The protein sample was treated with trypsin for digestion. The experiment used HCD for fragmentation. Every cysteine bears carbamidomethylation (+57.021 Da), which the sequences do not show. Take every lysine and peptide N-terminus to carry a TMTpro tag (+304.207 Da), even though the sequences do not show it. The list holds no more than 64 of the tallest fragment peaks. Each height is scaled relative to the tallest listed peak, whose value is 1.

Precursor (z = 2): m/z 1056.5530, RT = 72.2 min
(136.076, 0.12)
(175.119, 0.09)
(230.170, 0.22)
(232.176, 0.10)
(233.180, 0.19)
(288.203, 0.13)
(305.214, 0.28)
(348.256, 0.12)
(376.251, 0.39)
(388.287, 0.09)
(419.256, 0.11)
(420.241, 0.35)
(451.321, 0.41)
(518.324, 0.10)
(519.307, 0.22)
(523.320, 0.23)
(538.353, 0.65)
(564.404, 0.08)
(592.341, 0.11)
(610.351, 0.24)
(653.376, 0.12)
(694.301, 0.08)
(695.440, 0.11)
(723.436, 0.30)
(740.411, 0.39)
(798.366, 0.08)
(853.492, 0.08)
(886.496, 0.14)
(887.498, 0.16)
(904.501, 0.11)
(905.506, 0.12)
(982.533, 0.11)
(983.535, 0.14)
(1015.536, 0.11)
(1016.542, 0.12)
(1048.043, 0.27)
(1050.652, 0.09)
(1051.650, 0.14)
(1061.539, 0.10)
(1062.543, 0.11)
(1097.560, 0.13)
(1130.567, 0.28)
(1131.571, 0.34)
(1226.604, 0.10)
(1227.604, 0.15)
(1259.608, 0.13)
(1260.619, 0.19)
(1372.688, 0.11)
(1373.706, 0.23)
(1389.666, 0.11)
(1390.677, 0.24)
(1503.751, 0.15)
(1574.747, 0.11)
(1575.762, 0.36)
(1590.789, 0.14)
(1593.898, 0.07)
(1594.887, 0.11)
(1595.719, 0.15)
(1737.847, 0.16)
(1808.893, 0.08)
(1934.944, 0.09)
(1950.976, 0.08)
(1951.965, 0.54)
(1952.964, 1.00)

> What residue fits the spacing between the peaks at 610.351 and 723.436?
gap=113.085; residue=leucine or isoleucine (L/I); residue mass=113.084

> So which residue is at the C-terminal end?
Lysine, K.

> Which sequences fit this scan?
1. AFSLYEDEISDSK (confident)

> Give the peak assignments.
y1 (451.321); y2 (538.353); y3 (653.376); y4 (740.411); y5 (853.492); y6 (982.533); y7 (1097.560); y8 (1226.604); y9 (1389.666); b1 (376.251); b2 (523.320); b3 (610.351); b4 (723.436); b5 (886.496); b6 (1015.536); b7 (1130.567); b8 (1259.608); b9 (1372.688); b11 (1574.747); b3-H2O (592.341); a1 (348.256); a4 (695.440); prec-NH3^2 (1048.043); immonium Y (136.076); whole tag (305.214); b5 isotope (887.498); y6 isotope (983.535); b6 isotope (1016.542); b7 isotope (1131.571); y8 isotope (1227.604); b8 isotope (1260.619)

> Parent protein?
Vacuolar protein sorting-associated protein 35 (Vps35, Q9EQH3), residues 610 to 622.

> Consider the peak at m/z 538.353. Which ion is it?
m/z 538.353, ion y2, the last 2 residues (SK), charge 1+.

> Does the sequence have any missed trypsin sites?
No.